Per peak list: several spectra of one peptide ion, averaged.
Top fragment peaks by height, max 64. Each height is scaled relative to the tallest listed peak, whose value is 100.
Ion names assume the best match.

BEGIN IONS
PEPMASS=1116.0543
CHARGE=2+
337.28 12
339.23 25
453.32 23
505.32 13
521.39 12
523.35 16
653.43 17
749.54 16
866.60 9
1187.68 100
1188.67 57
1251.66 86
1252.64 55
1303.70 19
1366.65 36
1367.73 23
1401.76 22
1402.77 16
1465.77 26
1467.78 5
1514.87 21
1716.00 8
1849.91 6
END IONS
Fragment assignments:
* 453.32 = b5
* 523.35 = b6-NH3
* 653.43 = b7
* 749.54 = b8-NH3
* 1251.66 = y10
* 1252.64 = y10 M+1
* 1366.65 = y11
* 1367.73 = y11 M+1
* 1465.77 = y12
* 1849.91 = y16
ID: NPGLASLLVDPEFAQEIM[Oxidation]DR
Est. probability: 90%
Modified residues: oxidation on M18
Calculated mass: 2230.0940 Da

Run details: The analysed material came from Zea mays. Fragmented by HCD. Fragment m/z values are accurate only to about 0.5.